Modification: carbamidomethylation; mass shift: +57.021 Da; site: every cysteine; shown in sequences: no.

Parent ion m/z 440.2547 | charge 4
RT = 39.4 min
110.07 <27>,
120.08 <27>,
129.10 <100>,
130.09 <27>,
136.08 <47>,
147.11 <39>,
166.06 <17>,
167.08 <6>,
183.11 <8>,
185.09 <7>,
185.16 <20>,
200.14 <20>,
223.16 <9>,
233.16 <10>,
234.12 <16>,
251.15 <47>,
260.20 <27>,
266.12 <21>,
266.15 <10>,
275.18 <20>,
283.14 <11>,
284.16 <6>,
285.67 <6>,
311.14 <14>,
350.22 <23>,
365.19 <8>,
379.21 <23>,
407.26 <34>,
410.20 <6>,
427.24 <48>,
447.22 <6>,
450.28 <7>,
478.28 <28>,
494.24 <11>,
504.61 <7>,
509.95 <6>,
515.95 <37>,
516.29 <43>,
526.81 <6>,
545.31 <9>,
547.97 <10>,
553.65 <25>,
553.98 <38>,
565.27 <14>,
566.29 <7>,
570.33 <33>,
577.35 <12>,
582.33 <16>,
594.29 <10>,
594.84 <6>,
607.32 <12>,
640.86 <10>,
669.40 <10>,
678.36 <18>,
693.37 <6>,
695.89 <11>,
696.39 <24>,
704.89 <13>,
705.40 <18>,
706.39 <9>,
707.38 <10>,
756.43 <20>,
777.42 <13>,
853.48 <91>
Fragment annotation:
ion	m/z
H immonium	110.07
F immonium	120.08
y1-H2O	129.10
y1-NH3	130.09
Y immonium	136.08
y1	147.11
internal PS-H2O	167.08
internal PS	185.09
a2	185.16
internal AK	200.14
internal IH-CO	223.16
internal IH	251.15
y2	260.20
internal HQ	266.12
internal PSV-H2O	266.15
internal YF-CO	283.14
internal PSV	284.16
y4++	285.67
internal YF	311.14
b3	350.22
internal HQV	365.19
internal IHQ	379.21
y3	407.26
y7++	427.24
internal PSVY	447.22
a4	450.28
b4	478.28
internal HQVE	494.24
y13+++	515.95
y13+++ 13C	516.29
y9++	526.81
b10++	545.31
y14+++	553.65
y14+++ 13C	553.98
y4	570.33
b5	577.35
y10-H2O++	582.33
internal PSVYF	594.29
b11++	594.84
y11++	640.86
y5	669.40
y12-H2O++	695.89
y12-NH3++	696.39
y12++	704.89
y12++ 13C	705.40
b6	706.39
internal PSVYFI	707.38
y6	756.43
b7	777.42
y7	853.48
Peptide call: VIHQVEAKPSVYFIK [firm]
Chemical formula: C84H132N20O21
Theoretical neutral mass: 1756.9876 Da
Precursor error: +1.2 ppm
Intensity explained: 88%
Bonds covered: 14 of 14
Precursor neutral mass: 1756.990 Da
Stretches of unproven order: none

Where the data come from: Species of origin: Homo sapiens. Fragmentation = HCD.